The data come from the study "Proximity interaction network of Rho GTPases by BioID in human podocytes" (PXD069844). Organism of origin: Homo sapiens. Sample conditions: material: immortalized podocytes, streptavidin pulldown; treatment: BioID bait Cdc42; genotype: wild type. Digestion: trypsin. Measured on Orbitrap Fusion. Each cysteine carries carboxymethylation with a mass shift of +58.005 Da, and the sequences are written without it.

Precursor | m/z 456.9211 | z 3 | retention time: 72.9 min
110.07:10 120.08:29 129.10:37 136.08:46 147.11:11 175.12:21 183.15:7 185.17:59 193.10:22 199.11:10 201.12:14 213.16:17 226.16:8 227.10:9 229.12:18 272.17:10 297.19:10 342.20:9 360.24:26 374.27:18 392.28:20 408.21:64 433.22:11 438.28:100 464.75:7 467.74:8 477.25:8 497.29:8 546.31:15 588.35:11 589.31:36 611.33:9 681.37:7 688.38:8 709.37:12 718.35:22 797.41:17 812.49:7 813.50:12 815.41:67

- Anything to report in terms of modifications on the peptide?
  Yes. Modification(s): deamidation on N10.

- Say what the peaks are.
  175.12 [y1]; 360.24 [y3]; 589.31 [y6]; 718.35 [y7]; 815.41 [y8]; 408.21 [y8^2]; 464.75 [y9^2]; 213.16 [b2]; 185.17 [a2]; 342.20 [internal IID]

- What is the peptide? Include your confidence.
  {"VIIDIPEGGN(deam)GKR": "very likely, 95%"}

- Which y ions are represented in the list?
  y1, y3, y6, y7, y8 and y9.

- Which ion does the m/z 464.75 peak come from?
  m/z 464.75 is y9^2: the last 9 residues (IPEGGNGKR), charge 2+.